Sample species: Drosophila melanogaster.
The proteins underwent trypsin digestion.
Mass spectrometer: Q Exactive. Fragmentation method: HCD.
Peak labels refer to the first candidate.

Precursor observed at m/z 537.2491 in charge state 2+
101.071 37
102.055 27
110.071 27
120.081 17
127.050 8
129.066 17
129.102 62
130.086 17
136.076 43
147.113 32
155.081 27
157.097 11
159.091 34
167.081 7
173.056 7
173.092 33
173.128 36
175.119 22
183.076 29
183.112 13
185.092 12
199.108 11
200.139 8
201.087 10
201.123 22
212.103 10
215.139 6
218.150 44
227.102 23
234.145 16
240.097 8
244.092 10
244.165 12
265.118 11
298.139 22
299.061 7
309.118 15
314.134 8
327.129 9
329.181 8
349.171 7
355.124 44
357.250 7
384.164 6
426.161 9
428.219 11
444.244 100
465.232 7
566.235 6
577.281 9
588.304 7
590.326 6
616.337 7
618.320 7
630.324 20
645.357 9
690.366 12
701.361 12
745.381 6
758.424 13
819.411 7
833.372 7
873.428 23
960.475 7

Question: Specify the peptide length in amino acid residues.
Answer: It has 10 residues.

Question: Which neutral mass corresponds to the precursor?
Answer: Neutral mass: 1072.484 Da; formula: (m/z − 1.00728) × 2.

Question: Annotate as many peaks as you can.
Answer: y1 +K 147.11; y2 +A 218.15; y4 +PE 444.24; y5 +W 630.32; y6 +A 701.36; b2 +EA 201.09; y1-H2O 129.10; y1-NH3 130.09; y2-H2O 200.14; y2-NH3 201.12; y3-H2O 329.18; b2-H2O 183.08; b3-H2O 240.10; b4-H2O 355.12; b5-H2O 426.16; a1 102.06; a2 173.09; int AGD 244.09; int PEA 298.14; immonium W 159.09

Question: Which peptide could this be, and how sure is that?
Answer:
1) EAGDAWPEAK, near certain, 99%

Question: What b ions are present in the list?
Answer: b2.

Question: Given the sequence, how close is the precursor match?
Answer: m/z calculated: 537.2485. Resulting error: +1.0 ppm.

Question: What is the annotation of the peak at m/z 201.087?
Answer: Ion: b2. m/z: 201.087. Corresponds to the first 2 residues (EA), charge 1+.

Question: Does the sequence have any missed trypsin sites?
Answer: It has none.